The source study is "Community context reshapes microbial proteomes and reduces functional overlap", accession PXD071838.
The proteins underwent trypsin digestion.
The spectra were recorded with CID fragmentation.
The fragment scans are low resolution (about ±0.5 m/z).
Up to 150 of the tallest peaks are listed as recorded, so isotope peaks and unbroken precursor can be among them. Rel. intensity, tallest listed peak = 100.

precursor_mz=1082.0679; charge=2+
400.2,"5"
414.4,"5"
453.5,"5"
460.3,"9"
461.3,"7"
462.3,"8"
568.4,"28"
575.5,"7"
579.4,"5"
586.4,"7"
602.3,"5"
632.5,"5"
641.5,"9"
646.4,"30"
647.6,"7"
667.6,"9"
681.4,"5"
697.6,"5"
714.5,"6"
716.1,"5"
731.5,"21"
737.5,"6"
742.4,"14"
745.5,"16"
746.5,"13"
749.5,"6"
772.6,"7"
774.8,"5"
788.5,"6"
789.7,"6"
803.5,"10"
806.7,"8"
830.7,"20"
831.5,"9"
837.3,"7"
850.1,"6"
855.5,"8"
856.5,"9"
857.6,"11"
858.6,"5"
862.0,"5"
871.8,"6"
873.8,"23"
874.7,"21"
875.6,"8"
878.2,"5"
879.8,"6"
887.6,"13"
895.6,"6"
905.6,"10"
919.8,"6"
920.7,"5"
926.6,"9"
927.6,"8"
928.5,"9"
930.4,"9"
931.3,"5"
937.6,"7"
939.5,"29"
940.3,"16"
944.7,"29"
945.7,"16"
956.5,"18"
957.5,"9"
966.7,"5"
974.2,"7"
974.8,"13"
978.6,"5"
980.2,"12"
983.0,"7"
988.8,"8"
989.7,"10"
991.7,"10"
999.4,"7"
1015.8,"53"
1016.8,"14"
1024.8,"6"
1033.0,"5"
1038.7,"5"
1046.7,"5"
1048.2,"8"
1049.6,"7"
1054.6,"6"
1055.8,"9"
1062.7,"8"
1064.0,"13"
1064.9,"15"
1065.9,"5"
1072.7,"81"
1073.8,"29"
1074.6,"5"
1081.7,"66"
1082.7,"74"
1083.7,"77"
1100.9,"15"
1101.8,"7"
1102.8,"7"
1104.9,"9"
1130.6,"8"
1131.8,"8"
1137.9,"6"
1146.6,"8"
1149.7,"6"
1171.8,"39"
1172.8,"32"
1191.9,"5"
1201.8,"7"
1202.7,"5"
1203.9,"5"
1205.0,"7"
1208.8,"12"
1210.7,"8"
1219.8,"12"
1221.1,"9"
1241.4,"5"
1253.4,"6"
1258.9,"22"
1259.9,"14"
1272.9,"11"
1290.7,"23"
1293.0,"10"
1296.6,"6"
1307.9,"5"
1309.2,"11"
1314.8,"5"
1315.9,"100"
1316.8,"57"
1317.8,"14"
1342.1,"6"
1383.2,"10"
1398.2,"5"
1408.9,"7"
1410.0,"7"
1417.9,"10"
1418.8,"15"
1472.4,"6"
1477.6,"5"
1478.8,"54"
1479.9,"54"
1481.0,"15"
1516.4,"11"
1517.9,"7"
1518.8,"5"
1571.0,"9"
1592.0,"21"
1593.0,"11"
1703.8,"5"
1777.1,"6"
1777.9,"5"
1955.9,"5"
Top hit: VSVTGQLYGSVGAAQVADELAK (confidence 99%)
Chemical formula: C94H155N25O33
Calculated monoisotopic mass: 2162.1219 Da
Error: -0.3 ppm
Share of listed intensity explained: 45%
Cleavages seen: 14 of 21
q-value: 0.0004
Organism: Xylanibacter ruminicola
Neutral mass: 2162.121 Da
Order not fixed by the main ion series: V1-T4, G5-Q6, E19-K22
Labelled peaks:
* 460.3 = y4
* 575.5 = y5
* 646.4 = y6
* 647.6 = y6 isotope
* 667.6 = b7-H2O
* 745.5 = y7
* 830.7 = b8-H2O
* 855.5 = y8-H2O
* 856.5 = y8-NH3
* 873.8 = y8
* 887.6 = b9-H2O
* 905.6 = b9
* 926.6 = y9-H2O
* 944.7 = y9
* 945.7 = y9 isotope
* 974.8 = b10-H2O
* 1015.8 = y10
* 1016.8 = y10 isotope
* 1055.8 = y11-NH3
* 1072.7 = y11
* 1130.6 = b12-H2O
* 1131.8 = b12-NH3
* 1171.8 = y12
* 1172.8 = y12 isotope
* 1201.8 = b13-H2O
* 1219.8 = b13
* 1258.9 = y13
* 1259.9 = y13 isotope
* 1272.9 = b14-H2O
* 1290.7 = b14
* 1315.9 = y14
* 1316.8 = y14 isotope
* 1418.8 = b15
* 1478.8 = y15
* 1479.9 = y15 isotope
* 1517.9 = b16
* 1518.8 = b16 isotope
* 1571.0 = b17-H2O
* 1592.0 = y16
* 1593.0 = y16 isotope
* 1777.1 = y18
* 1777.9 = y18 isotope